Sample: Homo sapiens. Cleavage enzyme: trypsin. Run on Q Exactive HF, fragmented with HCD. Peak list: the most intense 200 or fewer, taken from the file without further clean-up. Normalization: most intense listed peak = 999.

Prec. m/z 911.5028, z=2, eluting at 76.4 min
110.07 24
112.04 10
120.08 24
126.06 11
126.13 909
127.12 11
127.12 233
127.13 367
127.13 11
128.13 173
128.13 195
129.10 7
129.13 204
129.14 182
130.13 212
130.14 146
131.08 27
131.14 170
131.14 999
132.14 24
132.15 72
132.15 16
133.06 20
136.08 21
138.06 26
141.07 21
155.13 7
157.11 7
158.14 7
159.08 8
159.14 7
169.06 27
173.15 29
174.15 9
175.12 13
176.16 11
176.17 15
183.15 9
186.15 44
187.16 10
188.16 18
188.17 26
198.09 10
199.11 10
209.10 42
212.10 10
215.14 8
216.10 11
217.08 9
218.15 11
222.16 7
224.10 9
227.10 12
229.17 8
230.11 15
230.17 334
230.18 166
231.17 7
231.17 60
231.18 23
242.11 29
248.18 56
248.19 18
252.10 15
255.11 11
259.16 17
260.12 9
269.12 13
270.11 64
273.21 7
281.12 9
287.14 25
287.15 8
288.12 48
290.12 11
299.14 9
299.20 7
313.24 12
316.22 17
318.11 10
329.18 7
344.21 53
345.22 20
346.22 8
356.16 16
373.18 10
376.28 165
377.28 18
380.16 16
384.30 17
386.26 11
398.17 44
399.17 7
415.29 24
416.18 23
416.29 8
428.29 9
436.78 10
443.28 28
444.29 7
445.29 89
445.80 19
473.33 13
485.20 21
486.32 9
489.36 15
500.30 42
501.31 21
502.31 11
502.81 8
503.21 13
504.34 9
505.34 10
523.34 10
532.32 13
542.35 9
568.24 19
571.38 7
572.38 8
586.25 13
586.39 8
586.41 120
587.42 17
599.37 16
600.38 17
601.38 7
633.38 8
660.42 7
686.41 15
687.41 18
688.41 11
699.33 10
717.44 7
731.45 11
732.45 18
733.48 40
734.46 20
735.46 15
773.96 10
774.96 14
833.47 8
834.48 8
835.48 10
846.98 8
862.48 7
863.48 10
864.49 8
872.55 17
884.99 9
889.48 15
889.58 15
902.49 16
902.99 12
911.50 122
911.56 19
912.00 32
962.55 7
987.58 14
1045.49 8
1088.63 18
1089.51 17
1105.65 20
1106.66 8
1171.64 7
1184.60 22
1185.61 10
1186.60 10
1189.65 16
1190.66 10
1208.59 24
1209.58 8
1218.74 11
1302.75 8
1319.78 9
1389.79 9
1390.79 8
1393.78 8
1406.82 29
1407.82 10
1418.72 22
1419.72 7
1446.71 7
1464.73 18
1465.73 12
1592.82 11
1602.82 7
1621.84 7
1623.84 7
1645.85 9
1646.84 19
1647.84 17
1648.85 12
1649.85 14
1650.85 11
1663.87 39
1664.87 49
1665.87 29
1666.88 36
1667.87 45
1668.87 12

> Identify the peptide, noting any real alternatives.
(ac)-SGTQSTITDRFPLK(tmt) - 99%

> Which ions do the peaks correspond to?
reporter (131.14) | reporter (126.13) | reporter (127.13) | cleaved tag (230.17) | reporter (127.12) | reporter (130.13) | reporter (129.13) | reporter (128.13) | reporter (129.14) | reporter (128.13) | reporter (131.14) | y1 (376.28) | reporter (130.14) | prec 2+ (911.50) | y3 (586.41) | reporter isotope (132.15) | b3-H2O (270.11) | cleaved tag isotope (231.17) | b3 (288.12) | b4-H2O (398.17) | y4 (733.48) | prec 2+ isotope (912.00) | y10 (1406.82) | b2-H2O (169.06) | int GTQ (287.14) | immonium F (120.08) | reporter isotope (132.14) | b4 (416.18) | b5-H2O (485.20) | y7 (1105.65) | y7-NH3 (1088.63) | y1 isotope (377.28) | y3 isotope (587.42) | y5-NH3 (872.55) | b10 (1089.51) | prec-H2O 2+ (902.49) | y5 (889.58) | y2 (489.36) | y6-NH3 (987.58) | int GTQ-H2O (269.12) | b5 (503.21) | b6-H2O (586.25) | prec-H2O 2+ isotope (902.99) | y8 (1218.74) | reporter (127.13) | reporter (127.12) | b7-H2O (699.33) | int TDR (373.18) | y10 isotope (1407.82) | y10-NH3 (1389.79) | y9 (1319.78) | a3 (260.12) | y7 isotope (1106.66) | y9-NH3 (1302.75) | a2 (159.08) | y10-NH3 isotope (1390.79) | y13 2+ (846.98) | b4-H2O isotope (399.17)